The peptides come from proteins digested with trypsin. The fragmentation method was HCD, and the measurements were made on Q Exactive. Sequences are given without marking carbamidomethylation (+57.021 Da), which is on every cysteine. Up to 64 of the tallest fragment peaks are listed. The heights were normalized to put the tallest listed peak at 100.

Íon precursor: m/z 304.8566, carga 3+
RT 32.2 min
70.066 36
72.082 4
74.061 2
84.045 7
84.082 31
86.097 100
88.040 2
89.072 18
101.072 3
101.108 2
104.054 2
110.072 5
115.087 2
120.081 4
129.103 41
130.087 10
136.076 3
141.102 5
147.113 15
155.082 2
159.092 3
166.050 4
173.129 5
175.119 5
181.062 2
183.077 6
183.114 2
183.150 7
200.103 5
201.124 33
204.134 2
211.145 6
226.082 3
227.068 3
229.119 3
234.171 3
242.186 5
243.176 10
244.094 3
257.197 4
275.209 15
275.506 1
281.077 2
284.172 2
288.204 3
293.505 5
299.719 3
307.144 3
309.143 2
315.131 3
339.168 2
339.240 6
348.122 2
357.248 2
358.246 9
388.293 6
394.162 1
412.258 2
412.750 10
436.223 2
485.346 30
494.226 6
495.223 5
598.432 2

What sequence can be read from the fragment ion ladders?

The precursor has m/z 304.8566 and charge 3+, which gives a neutral mass of 911.548 Da.

Series: y; read from: C-terminus; start: water plus a proton (19.018):
y1 147.113: +128.095 = K
y2 275.209: +128.096 = K
y3 388.293: +113.084 = L/I
y4 485.346: +97.053 = P
y5 598.432: +113.086 = L/I
From the last y ion to the whole peptide (MH+): 314.12 = a mass that would fit Q + W

Here is the b series, read from the N-terminus and starting from a proton (1.007):
b2 200.103: +199.096 = a mass that would fit A + Q
b3 315.131: +115.028 = D

The steps fix (199.096 Da)DLPLKK, where a mass stands for residues that they leave open. Each L may be isoleucine.

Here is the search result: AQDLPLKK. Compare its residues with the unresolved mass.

199.096: AQ, 199.096 by calculation
Its calculated mass is 911.544 Da, and the precursor gives 911.548.

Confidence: 0.99
Fragment matches: 70.07 -> P immonium; 74.06 -> y1++; 84.05 -> Q-NH3 immonium; 84.08 -> K-NH3 immonium; 86.10 -> L/I immonium; 88.04 -> D immonium; 101.07 -> Q immonium; 101.11 -> K immonium; 129.10 -> y1-H2O; 130.09 -> y1-NH3; 147.11 -> y1; 183.08 -> b2-NH3; 183.15 -> int(LP-CO); 200.10 -> b2; 201.12 -> int(DL-CO); 211.15 -> int(LP); 229.12 -> int(DL); 242.19 -> int(LK); 243.18 -> y4++; 244.09 -> int(QD); 257.20 -> y2-H2O; 275.21 -> y2; 299.72 -> y5++; 315.13 -> b3; 339.24 -> int(PLK); 388.29 -> y3; 412.26 -> y7-H2O++; 412.75 -> y7-NH3++; 485.35 -> y4; 598.43 -> y5